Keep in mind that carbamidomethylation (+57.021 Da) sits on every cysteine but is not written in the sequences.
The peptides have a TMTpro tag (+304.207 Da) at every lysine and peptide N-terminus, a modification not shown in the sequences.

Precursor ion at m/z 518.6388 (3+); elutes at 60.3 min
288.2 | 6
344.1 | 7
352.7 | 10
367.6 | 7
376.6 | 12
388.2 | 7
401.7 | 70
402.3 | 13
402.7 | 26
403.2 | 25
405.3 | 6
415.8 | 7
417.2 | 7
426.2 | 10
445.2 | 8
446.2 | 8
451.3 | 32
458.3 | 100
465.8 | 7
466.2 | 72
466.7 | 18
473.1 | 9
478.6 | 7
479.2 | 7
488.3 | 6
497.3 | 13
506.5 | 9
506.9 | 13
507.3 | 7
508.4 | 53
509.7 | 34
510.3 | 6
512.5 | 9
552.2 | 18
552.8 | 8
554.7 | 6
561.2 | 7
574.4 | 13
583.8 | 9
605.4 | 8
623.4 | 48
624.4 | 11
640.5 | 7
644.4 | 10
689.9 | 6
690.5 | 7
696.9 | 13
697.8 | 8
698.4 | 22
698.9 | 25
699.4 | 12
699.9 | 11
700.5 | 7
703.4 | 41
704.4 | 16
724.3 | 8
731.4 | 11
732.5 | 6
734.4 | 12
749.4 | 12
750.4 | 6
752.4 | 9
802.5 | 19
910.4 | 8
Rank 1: VAVEVEDGK
Confidence in the match: confident
Modified residues: only the fixed ones
Chemical formula: C56[13C]14H118N12[15N]4O22
Error: -0.8 ppm
Matched intensity: 44%
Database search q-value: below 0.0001
Protein's organism: Streptomyces formicae
Order taken from the database: V1-V3
Peak annotations: {"451.3": "y(1) +K", "508.4": "y(2) +G", "623.4": "y(3) +D", "752.4": "y(4) +E", "376.6": "y(4)++", "426.2": "y(5)++ +V", "574.4": "b(3) +VAV", "703.4": "b(4) +E", "352.7": "b(4)++", "802.5": "b(5) +V", "401.7": "b(5)++", "466.2": "b(6)++ +E", "552.2": "b(8)++ +DG", "605.4": "y(3)-H2O", "734.4": "y(4)-H2O", "624.4": "y(3) isotope", "704.4": "b(4) isotope"}

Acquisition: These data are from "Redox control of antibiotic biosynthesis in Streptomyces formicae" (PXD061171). organism=Streptomyces formicae. Conditions of this sample: material: whole-cell biomass; medium: SFM agar; time: 5 days growth. Protease for the digest: trypsin. Instrument: Orbitrap Eclipse (fragmentation by CID). MS2 resolution: low (0.5 m/z tolerance).